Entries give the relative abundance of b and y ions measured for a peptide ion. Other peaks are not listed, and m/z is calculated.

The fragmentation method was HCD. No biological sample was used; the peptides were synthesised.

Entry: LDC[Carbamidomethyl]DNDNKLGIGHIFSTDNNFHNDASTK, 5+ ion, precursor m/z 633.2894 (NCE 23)
147.113	14	y_1
229.118	100	b_2
386.683	10	y_7^2+
389.149	15	b_3
406.230	17	y_4
460.217	6	y_8^2+
484.889	23	b_13^3+
504.176	5	b_4
522.584	17	b_14^3+
570.929	6	y_15^3+
571.607	10	b_15^3+
574.260	23	y_10^2+
616.615	8	y_16^3+
631.773	5	y_11^2+
635.299	19	y_6
635.622	15	y_17^3+
673.317	10	y_18^3+
682.297	14	y_12^2+
692.324	70	y_19^3+
725.813	49	y_13^2+
726.830	57	b_13^2+
733.246	14	b_6
772.358	21	y_7
799.348	89	y_14^2+
855.890	15	y_15^2+
856.907	8	b_15^2+

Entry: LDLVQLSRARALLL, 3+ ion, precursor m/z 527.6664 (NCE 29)
132.102	3	y_1
229.118	22	b_2
245.186	2	y_2
342.202	6	b_3
358.270	1	y_3
406.777	1	y_7^2+
441.271	1	b_4
450.293	2	y_8^2+
506.835	5	y_9^2+
569.329	1	b_5
570.864	36	y_10^2+
576.846	1	b_10^2+
585.408	1	y_5
612.365	1	b_11^2+
620.398	47	y_11^2+
656.445	1	y_6
668.907	5	b_12^2+
676.940	100	y_12^2+
725.449	10	b_13^2+
734.454	90	y_13^2+

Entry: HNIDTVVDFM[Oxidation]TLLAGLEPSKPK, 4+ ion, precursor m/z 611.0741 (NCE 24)
244.166	5	y_2
291.138	3	b_5^2+
340.672	8	b_6^2+
390.206	10	b_7^2+
480.220	7	b_4
516.622	12	y_14^3+
520.311	7	y_10^2+
521.254	3	b_9^2+
554.964	8	y_15^3+
556.345	17	y_5
576.853	8	y_11^2+
581.268	55	b_5
587.987	22	y_16^3+
627.377	16	y_12^2+
680.336	63	b_6
685.388	5	y_6
700.895	25	y_13^2+
774.429	28	y_14^2+
779.405	10	b_7
831.942	100	y_15^2+
855.493	9	y_8
881.476	74	y_16^2+
894.432	14	b_8
926.531	5	y_9
1039.615	6	y_10